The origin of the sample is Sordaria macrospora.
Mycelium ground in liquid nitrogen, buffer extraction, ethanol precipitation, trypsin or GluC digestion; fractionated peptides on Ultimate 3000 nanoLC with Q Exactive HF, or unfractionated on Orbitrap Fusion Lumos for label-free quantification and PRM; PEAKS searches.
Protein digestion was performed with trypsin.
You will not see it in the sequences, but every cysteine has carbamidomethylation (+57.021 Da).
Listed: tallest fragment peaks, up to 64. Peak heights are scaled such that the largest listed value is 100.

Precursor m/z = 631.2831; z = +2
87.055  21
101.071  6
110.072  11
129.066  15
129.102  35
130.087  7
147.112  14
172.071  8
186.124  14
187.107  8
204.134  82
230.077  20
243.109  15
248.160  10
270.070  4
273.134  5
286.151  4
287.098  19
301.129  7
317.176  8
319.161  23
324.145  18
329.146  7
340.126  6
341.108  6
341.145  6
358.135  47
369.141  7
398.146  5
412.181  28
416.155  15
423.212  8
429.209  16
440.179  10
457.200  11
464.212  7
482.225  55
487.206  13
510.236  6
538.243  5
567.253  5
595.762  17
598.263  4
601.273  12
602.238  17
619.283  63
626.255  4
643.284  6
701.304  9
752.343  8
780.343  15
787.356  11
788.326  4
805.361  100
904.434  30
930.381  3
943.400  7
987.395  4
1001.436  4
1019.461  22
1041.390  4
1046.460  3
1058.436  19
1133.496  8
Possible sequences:
1) AGNDVWHYDGK [99%]
Modified residues: none | Molecular formula: C56H76N16O18 | Monoisotopic mass: 1260.5523 Da | Bonds covered: 10 of 10 | From protein: alpha-glucosidase (SMACR_08406, A0A8S8ZKS2) | Position in protein: 545-555 | Protein's organism: Sordaria macrospora | Observed mass: 1260.552 Da
Assignments: imm(N) = 87.055 | a2 = 101.071 | imm(H) = 110.072 | b2 = 129.066 | y1-H2O = 129.102 | y1-NH3 = 130.087 | y1 = 147.112 | internal GN = 172.071 | y2-H2O = 186.124 | y2-NH3 = 187.107 | y2 = 204.134 | internal ND = 230.077 | b3 = 243.109 | internal HY-CO = 273.134 | internal GND = 287.098 | internal HY = 301.129 | y3 = 319.161 | internal WH = 324.145 | internal NDV = 329.146 | b4-H2O = 340.126 | b4-NH3 = 341.108 | b4 = 358.135 | internal HYD = 416.155 | internal VWH = 423.212 | a5 = 429.209 | b5-NH3 = 440.179 | b5 = 457.200 | y4-H2O = 464.212 | y4 = 482.225 | internal WHY = 487.206 | y8^2+ = 510.236 | internal DVWH = 538.243 | y9^2+ = 567.253 | y10^2+ = 595.762 | y5-H2O = 601.273 | internal WHYD = 602.238 | y5 = 619.283 | b6-NH3 = 626.255 | b6 = 643.284 | a7 = 752.343 | b7 = 780.343 | y6-H2O = 787.356 | y6-NH3 = 788.326 | y6 = 805.361 | y7 = 904.434 | b8 = 943.400 | y8-H2O = 1001.436 | y8 = 1019.461 | b9-NH3 = 1041.390 | b9 = 1058.436 | y9 = 1133.496